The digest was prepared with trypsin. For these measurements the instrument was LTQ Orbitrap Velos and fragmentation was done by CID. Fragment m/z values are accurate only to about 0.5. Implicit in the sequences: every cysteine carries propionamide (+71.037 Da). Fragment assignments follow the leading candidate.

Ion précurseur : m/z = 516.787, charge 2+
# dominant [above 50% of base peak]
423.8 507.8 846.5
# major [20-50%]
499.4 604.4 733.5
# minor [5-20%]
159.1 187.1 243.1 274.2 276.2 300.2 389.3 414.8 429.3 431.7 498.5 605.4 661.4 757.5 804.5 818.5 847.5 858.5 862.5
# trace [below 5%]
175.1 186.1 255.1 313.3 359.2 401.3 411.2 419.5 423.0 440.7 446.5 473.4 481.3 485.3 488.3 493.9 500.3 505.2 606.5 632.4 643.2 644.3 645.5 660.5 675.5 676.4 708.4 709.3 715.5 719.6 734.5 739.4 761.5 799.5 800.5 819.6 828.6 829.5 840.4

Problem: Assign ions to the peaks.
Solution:
* 276.2 = y2
* 389.3 = y3
* 604.4 = y5
* 733.5 = y6
* 846.5 = y7
* 423.8 = y7^2+
* 187.1 = b2
* 300.2 = b3
* 429.3 = b4
* 644.3 = b6
* 757.5 = b7
* 858.5 = b8
* 499.4 = y4-H2O
* 715.5 = y6-H2O
* 828.6 = y7-H2O
* 829.5 = y7-NH3
* 414.8 = y7-H2O^2+
* 411.2 = b4-H2O
* 739.4 = b7-H2O
* 840.4 = b8-H2O
* 159.1 = a2
* 401.3 = a4
* 488.3 = a5
* 507.8 = precursor-H2O^2+
* 605.4 = y5 isotope
* 734.5 = y6 isotope
* 847.5 = y7 isotope

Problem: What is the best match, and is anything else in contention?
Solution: SVLESQITR
Conf.: confident, 99%